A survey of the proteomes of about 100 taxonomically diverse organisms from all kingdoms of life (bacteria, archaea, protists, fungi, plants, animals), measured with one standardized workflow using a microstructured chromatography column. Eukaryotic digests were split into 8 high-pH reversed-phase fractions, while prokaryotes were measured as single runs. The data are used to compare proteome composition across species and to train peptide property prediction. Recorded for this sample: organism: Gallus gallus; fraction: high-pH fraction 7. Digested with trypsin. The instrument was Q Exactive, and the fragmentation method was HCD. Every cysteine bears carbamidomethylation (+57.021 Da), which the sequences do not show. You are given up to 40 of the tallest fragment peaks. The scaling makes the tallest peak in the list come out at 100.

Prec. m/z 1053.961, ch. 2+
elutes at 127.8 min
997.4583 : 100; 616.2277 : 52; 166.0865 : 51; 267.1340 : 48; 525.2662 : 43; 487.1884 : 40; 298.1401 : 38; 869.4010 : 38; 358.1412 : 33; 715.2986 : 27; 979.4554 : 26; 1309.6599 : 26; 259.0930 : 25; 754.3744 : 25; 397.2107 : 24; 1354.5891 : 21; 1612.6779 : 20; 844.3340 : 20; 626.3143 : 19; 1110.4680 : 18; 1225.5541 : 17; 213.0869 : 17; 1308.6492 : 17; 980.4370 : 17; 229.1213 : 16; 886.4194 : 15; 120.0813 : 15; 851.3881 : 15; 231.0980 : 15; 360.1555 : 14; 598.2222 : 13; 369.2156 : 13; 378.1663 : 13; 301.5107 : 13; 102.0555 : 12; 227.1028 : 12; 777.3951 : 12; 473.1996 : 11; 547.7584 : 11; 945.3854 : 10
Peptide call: PEAVQTQDQPMEEEVETF
Confidence in the match: near certain, 99%
Modifications: none | Share of listed intensity explained: 83% | Cleavages seen: 13 of 17 | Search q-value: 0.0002 | Precursor neutral mass: 2105.907 Da | Residues the ladder does not order: P1-E2, P10-M11, V15-E16
Annotation:
102.0555: imm E
120.0813: imm F
166.0865: y1
213.0869: int ET-H2O
227.1028: b2
231.0980: int ET
259.0930: int EE
267.1340: y2
298.1401: b3
358.1412: int PME
369.2156: a4
378.1663: y3-H2O
397.2107: b4
473.1996: int QTQD
487.1884: int PMEE
525.2662: b5
616.2277: int PMEEE
626.3143: b6
715.2986: int PMEEEV
754.3744: b7
851.3881: b8-H2O
869.4010: b8
979.4554: b9-H2O
980.4370: b9-NH3
997.4583: b9
1110.4680: y9
1225.5541: b11
1354.5891: b12
1612.6779: b14